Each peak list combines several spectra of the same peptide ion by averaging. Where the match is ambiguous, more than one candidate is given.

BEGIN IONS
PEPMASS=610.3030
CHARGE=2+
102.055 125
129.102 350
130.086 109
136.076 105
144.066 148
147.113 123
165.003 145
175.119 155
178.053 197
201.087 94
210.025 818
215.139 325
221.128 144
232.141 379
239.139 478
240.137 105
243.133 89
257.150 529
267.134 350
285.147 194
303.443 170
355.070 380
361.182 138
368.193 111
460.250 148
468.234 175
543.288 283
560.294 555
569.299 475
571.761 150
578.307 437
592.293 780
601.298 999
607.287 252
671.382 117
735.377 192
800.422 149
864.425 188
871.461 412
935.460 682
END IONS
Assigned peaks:
| m/z | ion |
|---|---|
| 175.119 | y1 |
| 232.141 | y2 |
| 361.182 | y3 |
| 460.250 | y4 |
| 607.287 | y5 |
| 735.377 | y6 |
| 368.193 | y6²⁺ |
| 864.425 | y7 |
| 935.460 | y8 |
| 468.234 | y8²⁺ |
| 285.147 | b2 |
| 543.288 | y5-CH4SO |
| 671.382 | y6-CH4SO |
| 800.422 | y7-CH4SO |
| 871.461 | y8-CH4SO |
| 267.134 | b2-H2O |
| 144.066 | a1 |
| 257.150 | a2 |
| 578.307 | precursor-CH4SO²⁺ |
| 601.298 | precursor-H2O²⁺ |
| 102.055 | imm E |
Best hit: (ac)-EIAEKM(ox)VEGR (confidence 0.99)
Modifications: acetylation on the N-terminus and oxidation on M6 | Species: Escherichia coli | Order not shown by the fragments: E1-I2

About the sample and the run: Sample from Escherichia coli. These are HCD spectra.